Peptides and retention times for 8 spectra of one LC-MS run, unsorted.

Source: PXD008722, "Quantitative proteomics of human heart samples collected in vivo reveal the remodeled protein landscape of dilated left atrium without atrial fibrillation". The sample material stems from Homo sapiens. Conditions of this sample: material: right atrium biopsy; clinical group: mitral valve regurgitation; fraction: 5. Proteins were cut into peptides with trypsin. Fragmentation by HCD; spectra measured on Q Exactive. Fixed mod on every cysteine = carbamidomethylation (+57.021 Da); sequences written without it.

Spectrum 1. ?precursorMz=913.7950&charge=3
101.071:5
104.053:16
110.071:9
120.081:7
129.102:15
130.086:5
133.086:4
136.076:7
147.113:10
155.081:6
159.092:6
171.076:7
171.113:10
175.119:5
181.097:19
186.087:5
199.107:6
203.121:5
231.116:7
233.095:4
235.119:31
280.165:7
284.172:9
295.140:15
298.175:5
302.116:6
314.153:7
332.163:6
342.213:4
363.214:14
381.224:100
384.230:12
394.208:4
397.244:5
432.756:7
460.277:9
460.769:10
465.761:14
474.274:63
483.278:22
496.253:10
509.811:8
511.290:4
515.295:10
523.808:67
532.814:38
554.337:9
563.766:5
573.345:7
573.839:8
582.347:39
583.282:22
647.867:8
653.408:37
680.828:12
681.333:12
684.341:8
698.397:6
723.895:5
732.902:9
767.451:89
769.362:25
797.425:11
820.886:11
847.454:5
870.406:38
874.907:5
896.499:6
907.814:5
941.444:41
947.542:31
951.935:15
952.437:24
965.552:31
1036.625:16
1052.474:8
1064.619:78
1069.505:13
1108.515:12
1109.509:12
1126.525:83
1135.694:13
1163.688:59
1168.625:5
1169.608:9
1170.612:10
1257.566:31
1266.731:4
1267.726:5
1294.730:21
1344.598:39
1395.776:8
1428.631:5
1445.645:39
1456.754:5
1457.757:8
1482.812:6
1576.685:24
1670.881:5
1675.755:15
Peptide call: IRVNAVNPTVVMTSMGQATWSDPHK
Estimated confidence: 99%
Peak annotations: 147.113: y1; 284.172: y2; 381.224: y3; 496.253: y4; 583.282: y5; 769.362: y6; 870.406: y7; 941.444: y8; 1069.505: y9; 1126.525: y10; 563.766: y10++; 1257.566: y11; 1344.598: y12; 1445.645: y13; 1576.685: y14; 1675.755: y15; 554.337: b5; 653.408: b6; 767.451: b7; 384.230: b7++; 432.756: b8++; 965.552: b9; 483.278: b9++; 1064.619: b10; 532.814: b10++; 1163.688: b11; 582.347: b11++; 1294.730: b12; 647.867: b12++; 1395.776: b13; 698.397: b13++; 1482.812: b14; 1670.881: b16; 129.102: y1-H2O; 130.086: y1-NH3; 363.214: y3-H2O; 1052.474: y9-NH3; 1108.515: y10-H2O; 1109.509: y10-NH3; 1428.631: y13-NH3; 947.542: b9-H2O; 474.274: b9-H2O++; 523.808: b10-H2O++; 573.345: b11-H2O++; 573.839: b11-NH3++; 732.902: b14-H2O++; 1036.625: a10; 1135.694: a11; 1266.731: a12; 171.113: internal-AV; 181.097: internal-PT-H2O; 186.087: internal-NA; 199.107: internal-PT; 203.121: internal-VM-CO; 231.116: internal-VM; 233.095: internal-MT; 235.119: internal-PH; 280.165: internal-PTV-H2O; 298.175: internal-PTV; 314.153: internal-VMT-H2O; 332.163: internal-VMT; 397.244: internal-PTVV; 101.071: imm Q; 104.053: imm M; 110.071: imm H; 159.092: imm W; 1267.726: a12 iso1
RT (min): 47.7

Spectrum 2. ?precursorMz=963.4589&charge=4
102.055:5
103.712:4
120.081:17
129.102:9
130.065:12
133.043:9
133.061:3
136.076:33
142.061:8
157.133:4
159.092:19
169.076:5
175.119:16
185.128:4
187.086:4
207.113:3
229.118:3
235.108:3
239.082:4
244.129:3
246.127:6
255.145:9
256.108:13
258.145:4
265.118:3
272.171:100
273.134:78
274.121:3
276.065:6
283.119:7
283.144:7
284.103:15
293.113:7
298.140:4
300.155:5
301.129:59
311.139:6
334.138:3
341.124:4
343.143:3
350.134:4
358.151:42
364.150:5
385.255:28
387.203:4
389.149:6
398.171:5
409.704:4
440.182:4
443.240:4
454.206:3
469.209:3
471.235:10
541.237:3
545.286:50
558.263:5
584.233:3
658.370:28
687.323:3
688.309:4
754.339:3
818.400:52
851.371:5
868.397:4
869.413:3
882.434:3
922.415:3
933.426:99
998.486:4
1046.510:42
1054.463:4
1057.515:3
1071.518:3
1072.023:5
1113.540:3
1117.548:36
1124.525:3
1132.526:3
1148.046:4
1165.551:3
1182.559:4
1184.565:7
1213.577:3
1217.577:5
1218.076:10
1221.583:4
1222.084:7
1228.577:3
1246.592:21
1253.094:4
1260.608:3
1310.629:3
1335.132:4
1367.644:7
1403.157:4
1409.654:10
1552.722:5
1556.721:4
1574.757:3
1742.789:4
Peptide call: NWGLSFYADKPETTKEQLGEFYEALDCLCIPR
Estimated confidence: 99%
Peak annotations: 175.119: y1; 272.171: y2; 385.255: y3; 545.286: y4; 658.370: y5; 818.400: y6; 409.704: y6++; 933.426: y7; 1046.510: y8; 1117.548: y9; 1246.592: y10; 1409.654: y11; 1556.721: y12; 1742.789: y14; 1222.084: y20++; 1335.132: y22++; 301.129: b2; 358.151: b3; 471.235: b4; 558.263: b5; 868.397: b7; 1054.463: b9; 1182.559: b10; 1148.046: b20++; 1221.583: b21++; 1367.644: b23++; 1403.157: b24++; 255.145: y2-NH3; 1228.577: y10-H2O; 1213.577: y20-NH3++; 283.119: b2-H2O; 284.103: b2-NH3; 341.124: b3-NH3; 454.206: b4-NH3; 541.237: b5-NH3; 687.323: b6-H2O; 688.309: b6-NH3; 851.371: b7-NH3; 922.415: b8-NH3; 273.134: a2; 443.240: a4; 157.133: internal-AL-CO; 185.128: internal-AL; 207.113: internal-SF-CO; 229.118: internal-LD; 235.108: internal-SF; 244.129: internal-DK; 246.127: internal-CL-CO; 258.145: internal-KE; 265.118: internal-YE-CO; 274.121: internal-CL; 276.065: internal-DC; 283.144: internal-FY-CO; 293.113: internal-YE; 300.155: internal-LGE; 311.139: internal-FY; 334.138: internal-GEF; 350.134: internal-YAD; 364.150: internal-YEA; 387.203: internal-LCI; 389.149: internal-LDC; 398.171: internal-SFY; 440.182: internal-EFY; 469.209: internal-SFYA; 102.055: imm E; 120.081: imm F; 133.043: imm C(cam); 136.076: imm Y; 159.092: imm W
RT (min): 55.7

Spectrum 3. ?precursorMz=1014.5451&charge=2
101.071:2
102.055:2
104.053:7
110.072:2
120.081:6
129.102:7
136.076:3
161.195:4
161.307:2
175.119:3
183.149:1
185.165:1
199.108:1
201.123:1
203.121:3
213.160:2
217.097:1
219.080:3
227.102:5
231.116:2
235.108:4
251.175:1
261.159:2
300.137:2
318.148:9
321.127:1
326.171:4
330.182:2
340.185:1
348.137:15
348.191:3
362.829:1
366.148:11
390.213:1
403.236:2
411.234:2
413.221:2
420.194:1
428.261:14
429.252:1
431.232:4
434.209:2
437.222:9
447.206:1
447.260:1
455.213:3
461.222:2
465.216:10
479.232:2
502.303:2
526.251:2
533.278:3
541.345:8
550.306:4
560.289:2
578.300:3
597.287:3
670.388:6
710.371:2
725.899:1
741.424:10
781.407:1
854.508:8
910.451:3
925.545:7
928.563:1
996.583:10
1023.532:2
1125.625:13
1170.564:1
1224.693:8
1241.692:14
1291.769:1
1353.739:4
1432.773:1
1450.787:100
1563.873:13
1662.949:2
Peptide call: FSMVLPEVEAALAEIPGVR
Estimated confidence: 99%
Peak annotations: 175.119: y1; 428.261: y4; 541.345: y5; 670.388: y6; 741.424: y7; 854.508: y8; 925.545: y9; 996.583: y10; 1125.625: y11; 1224.693: y12; 1353.739: y13; 1450.787: y14; 725.899: y14++; 1563.873: y15; 1662.949: y16; 235.108: b2; 366.148: b3; 465.216: b4; 578.300: b5; 411.234: y4-NH3; 1432.773: y14-H2O; 217.097: b2-H2O; 348.137: b3-H2O; 447.206: b4-H2O; 560.289: b5-H2O; 437.222: a4; 550.306: a5; 185.165: internal-VL-CO; 199.108: internal-PE-CO; 203.121: internal-MV-CO; 213.160: internal-VL; 219.080: internal-SM; 227.102: internal-PE; 231.116: internal-MV; 300.137: internal-SMV-H2O; 318.148: internal-SMV; 326.171: internal-PEV; 340.185: internal-LPE; 431.232: internal-SMVL; 455.213: internal-PEVE; 526.251: internal-PEVEA; 597.287: internal-PEVEAA; 102.055: imm E; 104.053: imm M; 120.081: imm F
RT (min): 58.4

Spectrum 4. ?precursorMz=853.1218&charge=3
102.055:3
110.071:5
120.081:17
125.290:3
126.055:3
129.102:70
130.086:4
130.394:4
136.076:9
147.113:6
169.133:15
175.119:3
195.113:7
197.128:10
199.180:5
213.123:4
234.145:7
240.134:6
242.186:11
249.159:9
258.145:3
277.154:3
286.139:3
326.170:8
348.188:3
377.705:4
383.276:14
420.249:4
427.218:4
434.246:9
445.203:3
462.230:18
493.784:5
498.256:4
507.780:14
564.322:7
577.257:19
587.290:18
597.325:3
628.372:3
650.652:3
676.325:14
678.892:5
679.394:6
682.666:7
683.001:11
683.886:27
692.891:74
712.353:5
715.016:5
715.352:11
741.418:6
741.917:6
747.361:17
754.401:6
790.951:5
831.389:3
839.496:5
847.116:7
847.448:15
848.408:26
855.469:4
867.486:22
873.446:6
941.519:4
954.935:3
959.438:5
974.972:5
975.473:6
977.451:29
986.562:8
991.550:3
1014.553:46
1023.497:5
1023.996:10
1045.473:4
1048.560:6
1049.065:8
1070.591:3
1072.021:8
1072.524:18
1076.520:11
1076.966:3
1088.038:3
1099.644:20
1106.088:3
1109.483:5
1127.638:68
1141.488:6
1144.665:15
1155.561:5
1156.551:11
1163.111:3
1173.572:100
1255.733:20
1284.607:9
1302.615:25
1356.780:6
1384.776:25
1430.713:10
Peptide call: ILRPGGCLFLKEPVETAVDNNSK
Estimated confidence: 99%
Peak annotations: 147.113: y1; 234.145: y2; 348.188: y3; 462.230: y4; 577.257: y5; 676.325: y6; 747.361: y7; 848.408: y8; 977.451: y9; 1076.520: y10; 1173.572: y11; 587.290: y11++; 1302.615: y12; 1430.713: y13; 1088.038: y20++; 383.276: b3; 754.401: b7; 377.705: b7++; 867.486: b8; 434.246: b8++; 1014.553: b9; 507.780: b9++; 1127.638: b10; 564.322: b10++; 1255.733: b11; 628.372: b11++; 1384.776: b12; 692.891: b12++; 741.418: b13++; 790.951: b14++; 855.469: b15++; 941.519: b17++; 1048.560: b19++; 129.102: y1-H2O; 130.086: y1-NH3; 445.203: y4-NH3; 831.389: y8-NH3; 959.438: y9-H2O; 1155.561: y11-H2O; 1156.551: y11-NH3; 1284.607: y12-H2O; 683.886: b12-H2O++; 199.180: a2; 839.496: a8; 986.562: a9; 1099.644: a10; 1356.780: a12; 847.116: p-H2O+++; 847.448: p-NH3+++; 169.133: internal-PV-CO; 197.128: internal-PV; 240.134: internal-KE-H2O; 242.186: internal-LK; 258.145: internal-KE; 286.139: internal-AVD; 326.170: internal-EPV; 427.218: internal-PVET; 498.256: internal-PVETA; 597.325: internal-PVETAV; 102.055: imm E; 120.081: imm F; 741.917: b13++ iso1; 1049.065: b19++ iso1
RT (min): 40.3

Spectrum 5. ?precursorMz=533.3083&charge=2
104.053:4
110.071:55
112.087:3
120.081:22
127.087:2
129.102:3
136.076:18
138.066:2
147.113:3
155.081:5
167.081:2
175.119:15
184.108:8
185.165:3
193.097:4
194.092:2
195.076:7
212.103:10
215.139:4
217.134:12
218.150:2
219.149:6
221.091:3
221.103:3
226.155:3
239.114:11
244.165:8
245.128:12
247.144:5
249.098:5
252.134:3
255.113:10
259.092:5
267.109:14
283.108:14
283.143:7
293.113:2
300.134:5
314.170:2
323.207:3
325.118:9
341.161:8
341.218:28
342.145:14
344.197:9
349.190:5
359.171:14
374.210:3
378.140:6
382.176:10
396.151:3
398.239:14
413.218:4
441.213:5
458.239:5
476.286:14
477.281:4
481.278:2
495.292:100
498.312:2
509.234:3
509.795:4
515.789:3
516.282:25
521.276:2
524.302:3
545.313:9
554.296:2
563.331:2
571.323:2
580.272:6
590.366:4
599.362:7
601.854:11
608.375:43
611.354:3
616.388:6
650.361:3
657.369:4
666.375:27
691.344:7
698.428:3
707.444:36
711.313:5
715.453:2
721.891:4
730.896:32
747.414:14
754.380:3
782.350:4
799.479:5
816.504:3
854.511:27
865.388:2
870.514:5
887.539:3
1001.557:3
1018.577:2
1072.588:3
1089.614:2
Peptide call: NPFVLPGPPK
Estimated confidence: 99%
Peak annotations: 147.113: y1; 244.165: y2; 341.218: y3; 398.239: y4; 495.292: y5; 608.375: y6; 707.444: y7; 854.511: y8; 476.286: y9++; 212.103: b2; 359.171: b3; 458.239: b4; 571.323: b5; 129.102: y1-H2O; 226.155: y2-H2O; 323.207: y3-H2O; 194.092: b2-H2O; 195.076: b2-NH3; 341.161: b3-H2O; 342.145: b3-NH3; 441.213: b4-NH3; 554.296: b5-NH3; 650.361: b6-H2O; 184.108: a2; 524.302: p-H2O++; 127.087: internal-PG-CO; 155.081: internal-PG; 217.134: internal-PF-CO; 219.149: internal-FV-CO; 245.128: internal-PF; 247.144: internal-FV; 252.134: internal-PGP; 344.197: internal-PFV; 349.190: internal-PGPP; 611.354: internal-PFVLPG; 120.081: imm F
RT (min): 37.6

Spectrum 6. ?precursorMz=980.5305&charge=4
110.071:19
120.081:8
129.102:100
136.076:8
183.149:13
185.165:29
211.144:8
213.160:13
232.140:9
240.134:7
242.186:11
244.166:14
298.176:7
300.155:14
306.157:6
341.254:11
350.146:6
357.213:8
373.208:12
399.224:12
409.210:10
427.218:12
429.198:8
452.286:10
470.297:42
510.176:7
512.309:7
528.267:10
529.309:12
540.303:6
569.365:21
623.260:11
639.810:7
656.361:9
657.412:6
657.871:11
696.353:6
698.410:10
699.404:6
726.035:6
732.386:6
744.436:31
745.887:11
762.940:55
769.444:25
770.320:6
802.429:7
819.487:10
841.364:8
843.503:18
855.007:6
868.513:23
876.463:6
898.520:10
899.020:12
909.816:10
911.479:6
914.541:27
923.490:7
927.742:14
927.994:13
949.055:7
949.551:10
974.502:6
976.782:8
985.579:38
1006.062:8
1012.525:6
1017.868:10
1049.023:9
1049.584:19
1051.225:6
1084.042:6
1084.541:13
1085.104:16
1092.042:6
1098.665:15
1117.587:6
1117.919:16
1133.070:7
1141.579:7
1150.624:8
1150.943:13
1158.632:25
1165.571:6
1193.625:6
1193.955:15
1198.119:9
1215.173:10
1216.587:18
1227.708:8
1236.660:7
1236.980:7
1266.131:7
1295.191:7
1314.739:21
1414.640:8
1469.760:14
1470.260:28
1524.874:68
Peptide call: VLKEVEAVIPDHCIFASNTSALPISEIAAVSKRPEK
Estimated confidence: 99%
Peak annotations: 373.208: y3; 529.309: y4; 744.436: y6; 843.503: y7; 914.541: y8; 985.579: y9; 1098.665: y10; 1227.708: y11; 1314.739: y12; 657.871: y12++; 1524.874: y14; 762.940: y14++; 819.487: y15++; 855.007: y16++; 898.520: y17++; 1006.062: y19++; 1049.584: y20++; 1085.104: y21++; 1158.632: y22++; 1215.173: y23++; 1295.191: y24++; 1469.760: y27++; 1017.868: y28+++; 1117.587: y31+++; 1193.625: y33+++; 213.160: b2; 341.254: b3; 470.297: b4; 569.365: b5; 698.410: b6; 769.444: b7; 868.513: b8; 745.887: b13++; 802.429: b14++; 911.479: b16++; 1141.579: b21++; 1198.119: b22++; 129.102: y1-H2O; 452.286: b4-H2O; 1133.070: b21-NH3++; 185.165: a2; 183.149: internal-IP-CO; 211.144: internal-IP; 242.186: internal-LK; 298.176: internal-PIS; 300.155: internal-VEA; 350.146: internal-PDH; 357.213: internal-KEV; 399.224: internal-VEAV; 427.218: internal-PISE; 429.198: internal-EVEA; 510.176: internal-PDHC; 540.303: internal-PISEI; 623.260: internal-PDHCI; 110.071: imm H; 120.081: imm F; 899.020: y17++ iso1; 1117.919: y31+++ iso1; 1193.955: y33+++ iso1; 1470.260: y27++ iso1
RT (min): 52.1

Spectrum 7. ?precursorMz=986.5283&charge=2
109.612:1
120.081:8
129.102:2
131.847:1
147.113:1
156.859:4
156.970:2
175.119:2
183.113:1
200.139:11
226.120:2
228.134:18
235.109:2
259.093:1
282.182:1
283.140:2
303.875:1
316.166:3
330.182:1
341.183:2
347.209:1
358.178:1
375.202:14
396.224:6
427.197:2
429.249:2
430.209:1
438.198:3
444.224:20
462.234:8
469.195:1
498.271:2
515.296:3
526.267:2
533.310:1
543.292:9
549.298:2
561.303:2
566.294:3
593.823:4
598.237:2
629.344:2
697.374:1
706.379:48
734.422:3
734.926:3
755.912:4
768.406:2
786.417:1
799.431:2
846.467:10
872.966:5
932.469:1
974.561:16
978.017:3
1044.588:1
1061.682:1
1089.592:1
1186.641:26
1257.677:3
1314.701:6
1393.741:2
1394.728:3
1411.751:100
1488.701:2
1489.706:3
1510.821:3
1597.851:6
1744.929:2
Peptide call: NLFSVPGAPDKPTVSSVTR
Estimated confidence: 99%
Peak annotations: 175.119: y1; 549.298: y5; 846.467: y8; 974.561: y9; 1089.592: y10; 1186.641: y11; 593.823: y11++; 1257.677: y12; 629.344: y12++; 1314.701: y13; 1411.751: y14; 706.379: y14++; 1510.821: y15; 799.431: y16++; 1744.929: y17; 872.966: y17++; 228.134: b2; 375.202: b3; 462.234: b4; 561.303: b5; 786.417: b8; 1393.741: y14-H2O; 1394.728: y14-NH3; 358.178: b3-NH3; 444.224: b4-H2O; 543.292: b5-H2O; 768.406: b8-H2O; 200.139: a2; 347.209: a3; 533.310: a5; 978.017: p-NH3++; 226.120: internal-PGA; 235.109: internal-FS; 341.183: internal-PDK; 438.198: internal-PGAPD; 566.294: internal-PGAPDK; 120.081: imm F
RT (min): 40.9

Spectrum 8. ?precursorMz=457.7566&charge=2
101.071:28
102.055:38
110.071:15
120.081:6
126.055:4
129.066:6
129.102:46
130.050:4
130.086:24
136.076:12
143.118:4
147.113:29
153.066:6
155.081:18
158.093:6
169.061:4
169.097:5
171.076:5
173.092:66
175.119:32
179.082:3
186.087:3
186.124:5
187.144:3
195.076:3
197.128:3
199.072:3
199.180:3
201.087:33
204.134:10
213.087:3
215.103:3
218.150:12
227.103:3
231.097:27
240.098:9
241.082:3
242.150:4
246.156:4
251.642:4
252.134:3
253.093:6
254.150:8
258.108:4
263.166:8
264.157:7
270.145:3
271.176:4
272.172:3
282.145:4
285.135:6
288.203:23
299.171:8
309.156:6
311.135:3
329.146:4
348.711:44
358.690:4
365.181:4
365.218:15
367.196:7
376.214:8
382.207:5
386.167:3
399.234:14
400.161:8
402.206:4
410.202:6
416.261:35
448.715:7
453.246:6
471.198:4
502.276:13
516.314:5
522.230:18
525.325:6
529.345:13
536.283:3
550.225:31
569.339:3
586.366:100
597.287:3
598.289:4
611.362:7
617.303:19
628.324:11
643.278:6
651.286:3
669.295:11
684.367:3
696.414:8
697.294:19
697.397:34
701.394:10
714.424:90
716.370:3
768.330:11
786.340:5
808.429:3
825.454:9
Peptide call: AEQGIQLR
Estimated confidence: 99%
Peak annotations: 175.119: y1; 288.203: y2; 416.261: y3; 529.345: y4; 586.366: y5; 714.424: y6; 201.087: b2; 329.146: b3; 386.167: b4; 158.093: y1-NH3; 271.176: y2-NH3; 399.234: y3-NH3; 569.339: y5-NH3; 697.397: y6-NH3; 825.454: y7-H2O; 311.135: b3-H2O; 173.092: a2; 299.171: internal-QGI; 101.071: imm Q; 102.055: imm E
RT (min): 17.6